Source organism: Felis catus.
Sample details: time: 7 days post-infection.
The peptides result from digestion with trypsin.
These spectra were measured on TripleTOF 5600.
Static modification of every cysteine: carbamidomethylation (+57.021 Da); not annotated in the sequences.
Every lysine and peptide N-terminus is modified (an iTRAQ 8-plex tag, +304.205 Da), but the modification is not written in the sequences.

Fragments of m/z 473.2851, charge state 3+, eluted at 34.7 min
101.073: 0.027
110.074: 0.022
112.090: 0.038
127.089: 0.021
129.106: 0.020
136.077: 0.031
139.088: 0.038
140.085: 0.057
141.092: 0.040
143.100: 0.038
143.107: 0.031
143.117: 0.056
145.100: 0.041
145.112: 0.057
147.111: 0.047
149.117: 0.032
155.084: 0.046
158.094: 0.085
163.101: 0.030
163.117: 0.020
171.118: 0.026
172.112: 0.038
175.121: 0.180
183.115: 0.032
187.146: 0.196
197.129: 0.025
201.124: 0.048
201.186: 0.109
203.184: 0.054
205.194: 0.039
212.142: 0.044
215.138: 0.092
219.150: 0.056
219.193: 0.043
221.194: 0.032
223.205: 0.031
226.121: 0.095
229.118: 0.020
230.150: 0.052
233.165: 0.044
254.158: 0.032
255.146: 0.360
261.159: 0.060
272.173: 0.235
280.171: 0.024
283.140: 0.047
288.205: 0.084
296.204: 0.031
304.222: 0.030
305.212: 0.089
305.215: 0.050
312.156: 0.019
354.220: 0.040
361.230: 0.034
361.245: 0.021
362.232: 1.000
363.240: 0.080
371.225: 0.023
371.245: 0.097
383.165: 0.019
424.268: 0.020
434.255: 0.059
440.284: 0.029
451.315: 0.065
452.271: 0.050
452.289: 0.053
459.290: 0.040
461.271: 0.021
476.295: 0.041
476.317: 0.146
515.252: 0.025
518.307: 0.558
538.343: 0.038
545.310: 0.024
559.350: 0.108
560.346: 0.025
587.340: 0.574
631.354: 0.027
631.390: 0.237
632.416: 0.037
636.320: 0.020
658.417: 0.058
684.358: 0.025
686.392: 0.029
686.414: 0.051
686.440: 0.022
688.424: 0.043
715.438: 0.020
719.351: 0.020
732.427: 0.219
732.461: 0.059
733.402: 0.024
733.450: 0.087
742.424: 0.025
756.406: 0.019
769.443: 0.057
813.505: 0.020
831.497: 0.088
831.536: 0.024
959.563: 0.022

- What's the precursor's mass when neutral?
  Evaluating 3 × (m/z − 1.00728) gives 1416.833 Da.

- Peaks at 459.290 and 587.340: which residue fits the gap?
  The gap equals 128.050 and corresponds to glutamine (Q), which has a residue mass of 128.059.

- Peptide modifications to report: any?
  No, there is none to report.

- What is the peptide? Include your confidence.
  GPQVTLFVPR
Confidence: 0.99
Alternatives: none close

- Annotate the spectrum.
  y1	175.121
y2	272.173
y3	371.245
y4	518.307
y5	631.390
y6	732.427
y7	831.497
y8	959.563
b1	362.232
b2	459.290
b3	587.340
b4	686.414
y1-NH3	158.094
y2-H2O	254.158
y2-NH3	255.146
y3-NH3	354.220
y7-H2O	813.505
b5-H2O	769.443
a3	559.350
a4	658.417
int(VP)	197.129
int(VT)	201.124
int(TL)	215.138
int(LF-CO)	233.165
int(LF)	261.159
int(VTLF)	461.271
whole tag	305.212

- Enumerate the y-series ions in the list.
  y1, y2, y3, y4, y5, y6, y7 and y8.